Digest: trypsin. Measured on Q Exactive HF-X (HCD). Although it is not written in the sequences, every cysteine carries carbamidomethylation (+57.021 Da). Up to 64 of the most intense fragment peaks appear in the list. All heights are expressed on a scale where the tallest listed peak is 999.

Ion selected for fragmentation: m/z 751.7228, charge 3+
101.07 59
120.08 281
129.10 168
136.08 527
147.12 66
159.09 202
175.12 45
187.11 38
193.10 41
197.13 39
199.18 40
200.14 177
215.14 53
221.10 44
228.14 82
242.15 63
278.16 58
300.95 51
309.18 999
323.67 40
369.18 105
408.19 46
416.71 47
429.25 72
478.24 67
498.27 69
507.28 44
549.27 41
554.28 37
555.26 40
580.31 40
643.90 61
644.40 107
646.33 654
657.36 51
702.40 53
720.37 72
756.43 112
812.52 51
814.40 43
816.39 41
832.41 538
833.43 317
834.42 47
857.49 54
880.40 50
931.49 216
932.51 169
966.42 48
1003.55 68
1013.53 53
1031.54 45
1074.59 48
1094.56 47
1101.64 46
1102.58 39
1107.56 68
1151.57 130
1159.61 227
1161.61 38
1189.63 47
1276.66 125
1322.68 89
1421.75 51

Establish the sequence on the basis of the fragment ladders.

The precursor ion at m/z 751.7228 carries charge 3+, so its neutral mass is 2252.147 Da.

The y ions, taken from the C-terminus, build up from water plus a proton (19.018):
y1 147.12: +128.10 = K
y2 278.16: +131.04 = M
y4 478.24: +200.08 = tentatively A + E, order unknown
y5 549.27: +71.03 = A
y6 646.33: +97.06 = P
y7 832.41: +186.08 = W
y8 931.49: +99.08 = V
y9 1094.56: +163.07 = Y
y10 1151.57: +57.01 = G
The whole peptide (MH+) lies 1101.58 above the last y ion, matching a gap, not read here

b ladder as read from the N-terminus, with a proton (1.007) as the base:
b(n) 657.36: +656.35 = a gap, not read here
b(n) 756.43: +99.07 = V
b(n) 857.49: +101.06 = T
b(n) 1031.54: +174.05 = maybe S + S
b(n) 1102.58: +71.04 = A
b(n) 1159.61: +57.03 = G
b(n) 1322.68: +163.07 = Y
b(n) 1421.75: +99.07 = V

So far the sequence reads {656.35}VT{174.05}AGYVWPA{200.08}MK, with masses in place of the unread parts.

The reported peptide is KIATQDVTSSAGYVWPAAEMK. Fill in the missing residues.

The gap of 656.35 is KIATQD, calculated 656.349.
The gap of 174.05 is SS, calculated 174.064.
The gap of 200.08 is AE, calculated 200.080.
Peptide mass: 2252.115 Da (calculated).

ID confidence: 0.99
Matched peaks:
imm Q 101.07
y1-H2O 129.10
imm Y 136.08
y1 147.12
imm W 159.09
int(GY-CO) 193.10
int(GY) 221.10
y2 278.16
y6++ 323.67
int(PAAE) 369.18
y7-NH3++ 408.19
y7++ 416.71
b8++ 429.25
y4 478.24
b10-H2O++ 507.28
y5 549.27
b12++ 580.31
y6 646.33
b6 657.36
b7 756.43
y7-H2O 814.40
y7 832.41
b8 857.49
y8 931.49
b10-H2O 1013.53
b10 1031.54
a11 1074.59
y9 1094.56
b11 1102.58
y10 1151.57
b12 1159.61
b13 1322.68
b14 1421.75